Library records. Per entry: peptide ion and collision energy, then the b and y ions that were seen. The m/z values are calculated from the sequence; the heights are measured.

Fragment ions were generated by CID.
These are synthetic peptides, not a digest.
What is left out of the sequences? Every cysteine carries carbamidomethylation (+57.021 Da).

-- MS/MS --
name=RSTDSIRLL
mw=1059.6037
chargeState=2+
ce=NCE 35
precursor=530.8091
245.1860 [3] <y2+>
345.1881 [2] <b3+>
401.2871 [3] <y3+>
409.2425 [51] <y7++>
460.2150 [93] <b4+>
465.2618 [8] <b8++>
514.3712 [3] <y4+>
547.2471 [10] <b5+>
601.4032 [100] <y5+>
660.3311 [10] <b6+>
716.4301 [3] <y6+>
817.4778 [6] <y7+>
904.5098 [11] <y8+>

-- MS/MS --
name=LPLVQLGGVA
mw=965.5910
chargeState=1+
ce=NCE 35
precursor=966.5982
423.2966 [1] <b4+>
544.3090 [4] <y6+>
551.3552 [15] <b5+>
643.3774 [2] <y7+>
664.4392 [13] <b6+>
721.4607 [8] <b7+>
778.4822 [14] <b8+>
853.5142 [3] <y9+>
877.5505 [100] <b9+>

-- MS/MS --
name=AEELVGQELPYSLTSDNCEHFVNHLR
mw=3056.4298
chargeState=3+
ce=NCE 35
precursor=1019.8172
330.1296 [2] <b3+>
443.2137 [4] <b4+>
542.2820 [5] <b5+>
599.3035 [1] <b6+>
663.3120 [1] <y10++>
727.3621 [2] <b7+>
764.3415 [1] <y12++>
814.8654 [3] <y13++>
856.4047 [5] <b8+>
871.4073 [2] <y14++>
914.9234 [4] <y15++>
969.4888 [7] <b9+>
996.4551 [2] <y16++>
1044.9814 [47] <y17++>
1101.5234 [28] <y18++>
1166.0448 [23] <y19++>
1230.0741 [12] <y20++>
1258.5848 [100] <y21++>
1260.0734 [42] <b22++>
1308.1190 [24] <y22++>
1325.6168 [2] <y10+>
1364.6610 [4] <y23++>
1429.1824 [2] <y24++>
1429.7209 [2] <b13+>

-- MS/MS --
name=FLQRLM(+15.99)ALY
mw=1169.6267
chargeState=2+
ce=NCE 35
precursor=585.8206
182.0812 [8] <y1+>
261.1598 [4] <b2+>
295.1652 [10] <y2+>
329.7054 [3] <b5++>
366.2024 [3] <y3+>
389.2183 [2] <b3+>
403.2231 [2] <b6++>
438.7416 [28] <b7++>
455.7444 [3] <y7++>
495.2837 [100] <b8++>
512.2864 [7] <y8++>
513.2377 [2] <y4+>
545.3195 [4] <b4+>
626.3218 [1] <y5+>
658.4035 [6] <b5+>
782.4229 [3] <y6+>
805.4389 [13] <b6+>
876.4760 [20] <b7+>
910.4815 [9] <y7+>
989.5601 [22] <b8+>

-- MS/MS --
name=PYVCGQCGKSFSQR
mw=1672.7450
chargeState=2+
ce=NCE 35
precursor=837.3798
261.1234 [14] <b2+>
303.1775 [9] <y2+>
360.1918 [27] <b3+>
390.2096 [14] <y3+>
520.2224 [9] <b4+>
525.7284 [5] <b9++>
537.2780 [32] <y4+>
577.2439 [5] <b5+>
577.7722 [9] <y10++>
624.3100 [82] <y5+>
642.7786 [5] <b11++>
657.7875 [55] <y11++>
686.2947 [5] <b12++>
705.3025 [14] <b6+>
707.3217 [82] <y12++>
750.3239 [9] <b13++>
752.4050 [32] <y6+>
788.8534 [100] <y13++>
809.4265 [68] <y7+>
865.3331 [9] <b7+>
922.3546 [5] <b8+>
969.4571 [50] <y8+>
1050.4496 [36] <b9+>
1097.5156 [18] <y9+>
1137.4816 [5] <b10+>
1154.5371 [86] <y10+>
1284.5500 [14] <b11+>
1314.5677 [64] <y11+>
1371.5820 [9] <b12+>
1413.6362 [23] <y12+>
1499.6406 [23] <b13+>
1576.6995 [18] <y13+>

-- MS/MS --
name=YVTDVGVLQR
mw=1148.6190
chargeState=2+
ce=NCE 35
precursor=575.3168
175.1190 [6] <y1+>
263.1390 [30] <b2+>
303.1775 [10] <y2+>
364.1867 [8] <b3+>
416.2616 [31] <y3+>
444.2509 [10] <y8++>
479.2137 [18] <b4+>
493.7851 [2] <y9++>
515.3300 [12] <y4+>
635.3035 [7] <b6+>
671.4199 [16] <y6+>
734.3719 [16] <b7+>
786.4468 [14] <y7+>
847.4560 [7] <b8+>
887.4945 [100] <y8+>
975.5146 [5] <b9+>

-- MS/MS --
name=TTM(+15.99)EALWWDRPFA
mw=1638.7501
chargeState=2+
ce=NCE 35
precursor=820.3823
334.1761 [23] <y3+>
396.1954 [1] <y6++>
479.1806 [4] <b4+>
489.2350 [2] <y7++>
490.2773 [21] <y4+>
545.7771 [2] <y8++>
550.2177 [9] <b5+>
581.2957 [4] <y9++>
605.3042 [39] <y5+>
645.8170 [26] <y10++>
653.7979 [7] <b10++>
663.3018 [24] <b6+>
702.3243 [13] <b11++>
719.3347 [30] <y11++>
769.8585 [3] <y12++>
775.8585 [32] <b12++>
791.3835 [100] <y6+>
849.3811 [26] <b7+>
977.4628 [74] <y7+>
1035.4604 [20] <b8+>
1090.5469 [23] <y8+>
1150.4874 [17] <b9+>
1161.5840 [8] <y9+>
1290.6266 [3] <y10+>
1306.5885 [53] <b10+>
1437.6620 [1] <y11+>

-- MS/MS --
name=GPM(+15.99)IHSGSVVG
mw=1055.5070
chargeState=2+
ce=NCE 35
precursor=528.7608
175.1077 [4] <y2+>
302.1169 [2] <b3+>
415.2010 [5] <b4+>
418.2296 [2] <y5+>
441.7105 [18] <b9++>
451.7237 [1] <y9++>
491.2448 [100] <b10++>
500.2500 [7] <y10++>
505.2617 [4] <y6+>
552.2599 [5] <b5+>
639.2919 [2] <b6+>
642.3206 [4] <y7+>
696.3134 [2] <b7+>
755.4046 [3] <y8+>
783.3454 [3] <b8+>
882.4138 [30] <b9+>

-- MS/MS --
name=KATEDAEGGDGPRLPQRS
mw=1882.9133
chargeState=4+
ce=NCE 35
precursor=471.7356
301.1870 [2] <b3+>
308.6505 [7] <b6++>
342.5211 [2] <y9+++>
361.5282 [2] <y10+++>
373.1718 [18] <b7++>
380.5354 [30] <y11+++>
401.6825 [6] <b8++>
423.5496 [10] <y12+++>
427.2538 [8] <y7++>
430.2296 [6] <b4+>
447.2286 [4] <y13+++>
455.7645 [19] <y8++>
487.2623 [2] <y4+>
487.7067 [5] <b10++>
513.2780 [8] <y9++>
516.2175 [4] <b11++>
541.7887 [11] <y10++>
545.2566 [12] <b5+>
562.2677 [2] <y16+++>
570.2994 [100] <y11++>
585.9467 [3] <y17+++>
593.6309 [5] <b17+++>
616.2937 [18] <b6+>
634.8207 [22] <y12++>
642.7944 [2] <b13++>
745.3363 [8] <b7+>

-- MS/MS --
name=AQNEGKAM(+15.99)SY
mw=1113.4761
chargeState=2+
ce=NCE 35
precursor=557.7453
182.0812 [4] <y1+>
200.1030 [35] <b2+>
269.1132 [31] <y2+>
314.1459 [8] <b3+>
416.1486 [8] <y3+>
423.6924 [8] <b8++>
443.1885 [23] <b4+>
458.1975 [35] <y8++>
467.2084 [46] <b9++>
487.1857 [23] <y4+>
500.2100 [38] <b5+>
522.2267 [12] <y9++>
615.2807 [4] <y5+>
628.3049 [35] <b6+>
672.3021 [58] <y6+>
699.3420 [4] <b7+>
801.3447 [19] <y7+>
846.3774 [50] <b8+>
915.3876 [100] <y8+>
933.4095 [8] <b9+>

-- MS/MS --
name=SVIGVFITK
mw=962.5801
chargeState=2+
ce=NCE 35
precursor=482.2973
147.1128 [2] <y1+>
187.1077 [34] <b2+>
248.1605 [6] <y2+>
300.1918 [13] <b3+>
357.2133 [4] <b4+>
361.2445 [6] <y3+>
389.2471 [48] <y7++>
438.7813 [11] <y8++>
456.2816 [11] <b5+>
508.3130 [22] <y4+>
603.3501 [3] <b6+>
607.3813 [10] <y5+>
664.4028 [47] <y6+>
716.4341 [5] <b7+>
777.4869 [100] <y7+>
817.4818 [5] <b8+>

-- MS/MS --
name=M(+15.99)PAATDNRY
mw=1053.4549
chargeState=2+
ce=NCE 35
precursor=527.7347
182.0812 [37] <y1+>
245.0954 [48] <b2+>
316.1326 [30] <b3+>
387.1697 [48] <b4+>
405.6907 [7] <y7++>
437.1978 [63] <b8++>
452.2252 [100] <y3+>
454.2170 [22] <y8++>
488.2173 [11] <b5+>
567.2521 [41] <y4+>
603.2443 [52] <b6+>
668.2998 [81] <y5+>
739.3369 [89] <y6+>
810.3741 [70] <y7+>
873.3883 [11] <b8+>
907.4268 [15] <y8+>